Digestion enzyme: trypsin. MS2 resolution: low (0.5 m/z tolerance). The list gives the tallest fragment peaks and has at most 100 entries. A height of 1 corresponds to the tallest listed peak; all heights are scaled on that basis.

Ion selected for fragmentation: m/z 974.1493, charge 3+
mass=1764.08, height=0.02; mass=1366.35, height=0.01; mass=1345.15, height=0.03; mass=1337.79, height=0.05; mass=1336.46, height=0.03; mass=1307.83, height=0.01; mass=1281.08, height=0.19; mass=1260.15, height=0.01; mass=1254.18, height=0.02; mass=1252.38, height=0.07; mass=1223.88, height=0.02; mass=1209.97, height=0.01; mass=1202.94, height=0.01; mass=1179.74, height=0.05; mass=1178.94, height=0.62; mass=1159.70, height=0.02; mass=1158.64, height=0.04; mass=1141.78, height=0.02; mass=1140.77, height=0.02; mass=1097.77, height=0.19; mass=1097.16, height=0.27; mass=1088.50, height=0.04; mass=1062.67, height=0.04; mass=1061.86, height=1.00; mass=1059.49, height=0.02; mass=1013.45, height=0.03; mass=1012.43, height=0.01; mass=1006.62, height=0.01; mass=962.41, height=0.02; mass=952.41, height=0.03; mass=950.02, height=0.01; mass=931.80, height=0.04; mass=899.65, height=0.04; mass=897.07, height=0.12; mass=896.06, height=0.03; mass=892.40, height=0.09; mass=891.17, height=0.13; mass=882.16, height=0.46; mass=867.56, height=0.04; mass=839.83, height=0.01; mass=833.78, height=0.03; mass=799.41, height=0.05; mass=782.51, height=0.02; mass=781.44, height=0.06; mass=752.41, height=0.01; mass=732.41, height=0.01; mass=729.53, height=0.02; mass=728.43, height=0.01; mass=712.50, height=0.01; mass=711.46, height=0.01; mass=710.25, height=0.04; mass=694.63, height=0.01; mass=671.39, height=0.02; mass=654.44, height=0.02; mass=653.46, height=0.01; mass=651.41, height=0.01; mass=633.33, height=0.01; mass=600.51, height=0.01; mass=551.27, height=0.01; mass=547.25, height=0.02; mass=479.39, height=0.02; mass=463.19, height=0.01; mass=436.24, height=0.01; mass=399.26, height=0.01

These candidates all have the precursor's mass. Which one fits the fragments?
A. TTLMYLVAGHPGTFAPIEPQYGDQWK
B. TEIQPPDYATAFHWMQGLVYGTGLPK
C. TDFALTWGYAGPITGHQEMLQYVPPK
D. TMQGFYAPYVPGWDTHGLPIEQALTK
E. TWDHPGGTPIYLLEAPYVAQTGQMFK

The answer is D. b and y ions matched: 5 for A, 3 for B, 3 for C, 20 for D and 4 for E.

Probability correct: 99%
Peak identities:
| m/z | ion |
|---|---|
| 1061.86 | y19^2+ |
| 1178.94 | y21^2+ |
| 882.16 | y16^2+ |
| 1097.16 | y20^2+ |
| 1281.08 | y23^2+ or b23^2+ |
| 891.17 | y24-18^3+ |
| 897.07 | y24^3+ |
| 1252.38 | y22^2+ |
| 781.44 | b7-18 |
| 799.41 | b7 |
| 1158.64 | b10 |
| 931.80 | y17^2+ |
| 899.65 | y8 |
| 710.25 | b6-18 |
| 1345.15 | y24^2+ |
| 833.78 | y15^2+ |
| 1013.45 | y18^2+ |
| 1159.70 | b10 M+1 |
| 782.51 | b7-18 M+1 |